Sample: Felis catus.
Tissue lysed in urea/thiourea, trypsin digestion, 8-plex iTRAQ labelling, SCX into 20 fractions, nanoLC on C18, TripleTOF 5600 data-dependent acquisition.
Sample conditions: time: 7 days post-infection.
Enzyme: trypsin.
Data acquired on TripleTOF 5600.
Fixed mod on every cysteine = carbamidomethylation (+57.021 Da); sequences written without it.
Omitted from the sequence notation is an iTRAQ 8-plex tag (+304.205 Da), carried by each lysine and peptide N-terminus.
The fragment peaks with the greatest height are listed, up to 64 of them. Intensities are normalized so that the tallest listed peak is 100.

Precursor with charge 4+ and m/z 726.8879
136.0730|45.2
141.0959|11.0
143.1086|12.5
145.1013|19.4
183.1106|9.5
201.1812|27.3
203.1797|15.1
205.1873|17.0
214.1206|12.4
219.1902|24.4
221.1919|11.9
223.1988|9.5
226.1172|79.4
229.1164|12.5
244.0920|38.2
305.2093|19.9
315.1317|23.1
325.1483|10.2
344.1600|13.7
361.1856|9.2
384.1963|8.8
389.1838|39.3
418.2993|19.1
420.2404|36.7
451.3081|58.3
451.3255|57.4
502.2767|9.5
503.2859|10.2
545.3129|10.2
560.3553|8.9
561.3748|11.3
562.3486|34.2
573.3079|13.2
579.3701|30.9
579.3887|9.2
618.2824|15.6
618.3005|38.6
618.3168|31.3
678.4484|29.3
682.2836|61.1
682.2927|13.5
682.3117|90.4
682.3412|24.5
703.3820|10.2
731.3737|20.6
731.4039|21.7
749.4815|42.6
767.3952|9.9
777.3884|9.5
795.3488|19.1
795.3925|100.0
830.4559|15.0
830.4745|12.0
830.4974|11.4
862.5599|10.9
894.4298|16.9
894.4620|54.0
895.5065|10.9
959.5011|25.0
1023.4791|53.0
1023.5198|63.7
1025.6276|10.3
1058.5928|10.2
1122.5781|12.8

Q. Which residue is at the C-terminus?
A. K, that is, lysine.

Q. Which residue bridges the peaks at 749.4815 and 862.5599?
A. Gap of 113.0784 observed, consistent with residue mass 113.0841 for leucine or isoleucine (L/I).

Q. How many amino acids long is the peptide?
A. The peptide has 20 residues.

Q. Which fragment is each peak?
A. Imm-Y (136.0730); internal NEA (315.1317); internal PQY (389.1838); b1 (420.2404); y1 (451.3255); y2-NH3 (562.3486); y2 (579.3701); b3-CH4SO (618.3005); y3 (678.4484); b3 (682.2927); y4 (749.4815); a4 (767.3952); b4-H2O (777.3884); b4 (795.3925); b5-CH4SO (830.4559); y5 (862.5599); b5 (894.4620); b6-CH4SO (959.5011); b6 (1023.4791); y6 (1025.6276); b7 (1122.5781)

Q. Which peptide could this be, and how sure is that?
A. DM(+15.99)DLVEVNEAFAPQYLAVQK
Estimated confidence: 0.99

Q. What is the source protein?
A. Acetyl-CoA acyltransferase 2 (ACAA2, A0ABI7Y556), residues 313 to 332.

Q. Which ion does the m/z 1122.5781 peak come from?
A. That's b7 at m/z 1122.5781, in other words the first 7 residues (DMDLVEV), charge 1+.

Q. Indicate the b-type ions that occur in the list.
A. b1, b3, b4, b5, b6 and b7.

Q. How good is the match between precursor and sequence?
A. Calculated m/z: 726.8873; error: +0.9 ppm.